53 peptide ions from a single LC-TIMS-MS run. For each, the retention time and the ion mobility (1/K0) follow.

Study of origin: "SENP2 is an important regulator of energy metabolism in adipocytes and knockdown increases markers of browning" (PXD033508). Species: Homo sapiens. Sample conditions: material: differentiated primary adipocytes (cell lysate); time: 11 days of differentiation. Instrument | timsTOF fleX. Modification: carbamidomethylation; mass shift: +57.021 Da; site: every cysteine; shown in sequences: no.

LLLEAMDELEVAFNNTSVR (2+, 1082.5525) RT 80.1 min; 1/K0 = 1.308
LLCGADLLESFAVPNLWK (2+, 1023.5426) RT 80.3 min; 1/K0 = 1.163
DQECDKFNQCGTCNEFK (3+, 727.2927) RT 14.0 min; 1/K0 = 0.848
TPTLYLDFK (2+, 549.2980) RT 46.5 min; 1/K0 = 0.842
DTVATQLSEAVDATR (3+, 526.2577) RT 43.2 min; 1/K0 = 0.781
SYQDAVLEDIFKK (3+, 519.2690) RT 55.3 min; 1/K0 = 0.784
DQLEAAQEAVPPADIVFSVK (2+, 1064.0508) RT 58.6 min; 1/K0 = 1.198
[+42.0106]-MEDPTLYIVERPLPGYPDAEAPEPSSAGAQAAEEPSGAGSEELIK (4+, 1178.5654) RT 69.7 min; 1/K0 = 0.971
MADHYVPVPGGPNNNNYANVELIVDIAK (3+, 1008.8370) RT 63.0 min; 1/K0 = 1.000
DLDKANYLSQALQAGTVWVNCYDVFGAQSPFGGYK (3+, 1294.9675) RT 80.0 min; 1/K0 = 1.148
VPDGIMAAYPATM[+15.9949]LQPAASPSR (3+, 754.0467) RT 42.3 min; 1/K0 = 0.967
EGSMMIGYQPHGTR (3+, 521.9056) RT 17.1 min; 1/K0 = 0.816
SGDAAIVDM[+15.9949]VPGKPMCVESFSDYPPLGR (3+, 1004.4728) RT 50.6 min; 1/K0 = 1.027
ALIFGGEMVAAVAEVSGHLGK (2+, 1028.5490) RT 79.6 min; 1/K0 = 1.328
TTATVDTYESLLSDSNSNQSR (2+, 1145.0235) RT 41.4 min; 1/K0 = 1.186
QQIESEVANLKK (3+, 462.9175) RT 15.6 min; 1/K0 = 0.749
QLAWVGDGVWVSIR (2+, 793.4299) RT 65.9 min; 1/K0 = 1.012
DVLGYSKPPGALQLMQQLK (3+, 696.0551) RT 57.7 min; 1/K0 = 0.947
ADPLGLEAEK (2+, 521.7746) RT 21.3 min; 1/K0 = 0.823
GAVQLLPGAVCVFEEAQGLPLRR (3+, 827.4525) RT 77.3 min; 1/K0 = 0.897
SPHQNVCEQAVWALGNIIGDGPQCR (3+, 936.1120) RT 68.1 min; 1/K0 = 0.989
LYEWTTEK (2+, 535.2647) RT 23.9 min; 1/K0 = 0.831
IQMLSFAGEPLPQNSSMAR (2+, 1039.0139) RT 51.5 min; 1/K0 = 1.160
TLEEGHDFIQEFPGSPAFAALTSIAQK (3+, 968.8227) RT 78.2 min; 1/K0 = 0.992
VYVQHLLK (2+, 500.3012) RT 15.2 min; 1/K0 = 0.877
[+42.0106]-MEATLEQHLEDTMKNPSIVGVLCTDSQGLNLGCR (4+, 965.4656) RT 79.2 min; 1/K0 = 1.151
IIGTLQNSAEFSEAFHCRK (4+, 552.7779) RT 35.0 min; 1/K0 = 0.776
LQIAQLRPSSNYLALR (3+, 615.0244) RT 44.7 min; 1/K0 = 0.823
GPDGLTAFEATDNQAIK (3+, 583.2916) RT 36.6 min; 1/K0 = 0.835
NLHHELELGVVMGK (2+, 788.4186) RT 29.8 min; 1/K0 = 1.036
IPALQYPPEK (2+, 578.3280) RT 26.7 min; 1/K0 = 0.894
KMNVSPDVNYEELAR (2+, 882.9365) RT 29.2 min; 1/K0 = 1.055
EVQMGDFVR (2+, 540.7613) RT 30.3 min; 1/K0 = 0.845
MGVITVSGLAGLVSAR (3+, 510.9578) RT 69.9 min; 1/K0 = 0.833
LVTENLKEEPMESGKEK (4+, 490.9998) RT 9.9 min; 1/K0 = 0.818
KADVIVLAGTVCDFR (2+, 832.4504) RT 44.5 min; 1/K0 = 1.039
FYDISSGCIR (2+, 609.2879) RT 29.8 min; 1/K0 = 0.897
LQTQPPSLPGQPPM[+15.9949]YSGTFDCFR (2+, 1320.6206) RT 48.5 min; 1/K0 = 1.300
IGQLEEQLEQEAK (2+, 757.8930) RT 32.8 min; 1/K0 = 1.014
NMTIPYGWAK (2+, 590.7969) RT 41.7 min; 1/K0 = 0.859
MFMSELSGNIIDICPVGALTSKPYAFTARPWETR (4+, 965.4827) RT 77.9 min; 1/K0 = 1.127
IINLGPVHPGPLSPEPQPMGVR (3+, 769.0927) RT 43.4 min; 1/K0 = 0.883
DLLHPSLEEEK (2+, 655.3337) RT 26.8 min; 1/K0 = 0.936
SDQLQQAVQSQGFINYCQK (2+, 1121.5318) RT 39.4 min; 1/K0 = 1.192
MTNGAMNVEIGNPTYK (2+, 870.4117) RT 28.5 min; 1/K0 = 1.036
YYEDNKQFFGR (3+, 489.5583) RT 21.0 min; 1/K0 = 0.771
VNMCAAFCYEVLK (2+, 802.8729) RT 51.7 min; 1/K0 = 1.042
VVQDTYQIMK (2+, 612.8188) RT 21.0 min; 1/K0 = 0.889
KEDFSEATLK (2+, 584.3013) RT 9.7 min; 1/K0 = 0.856
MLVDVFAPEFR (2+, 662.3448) RT 66.1 min; 1/K0 = 0.913
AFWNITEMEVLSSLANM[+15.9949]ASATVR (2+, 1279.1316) RT 80.3 min; 1/K0 = 1.319
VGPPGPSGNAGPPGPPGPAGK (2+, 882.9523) RT 12.7 min; 1/K0 = 1.051
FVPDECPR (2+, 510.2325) RT 7.5 min; 1/K0 = 0.817